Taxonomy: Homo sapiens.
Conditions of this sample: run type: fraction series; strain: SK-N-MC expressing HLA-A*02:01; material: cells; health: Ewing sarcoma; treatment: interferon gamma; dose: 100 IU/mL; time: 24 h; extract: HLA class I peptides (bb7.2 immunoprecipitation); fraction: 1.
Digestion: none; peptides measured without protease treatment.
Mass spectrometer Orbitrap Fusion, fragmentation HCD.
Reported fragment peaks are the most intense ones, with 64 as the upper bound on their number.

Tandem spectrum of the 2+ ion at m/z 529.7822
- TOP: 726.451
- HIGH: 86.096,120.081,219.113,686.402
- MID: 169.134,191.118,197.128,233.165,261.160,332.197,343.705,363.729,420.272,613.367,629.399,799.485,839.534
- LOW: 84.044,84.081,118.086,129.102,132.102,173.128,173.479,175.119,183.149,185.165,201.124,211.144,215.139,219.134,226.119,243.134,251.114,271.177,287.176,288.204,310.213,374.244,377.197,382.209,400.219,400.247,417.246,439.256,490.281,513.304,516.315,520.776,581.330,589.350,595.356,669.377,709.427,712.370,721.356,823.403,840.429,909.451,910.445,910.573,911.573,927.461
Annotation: y1 = 132.102; y2 = 219.134; y6 = 721.356; b5 = 581.330; b6 = 712.370; b7 = 840.429; b8 = 927.461; y2-H2O = 201.124; b7-NH3 = 823.403; b8-H2O = 909.451; a1 = 84.044; a2 = 197.128; a3 = 310.213; parent-H2O++ = 520.776; immonium K-NH3 = 84.081; immonium L/I = 86.096
Suggested sequence: [-17.0265]-QLLKDMQSI
ID confidence: more likely than not
Other candidates: PDLLAAMQSL - less likely
Different peptides fit this precursor.
Measured neutral mass: 1057.550 Da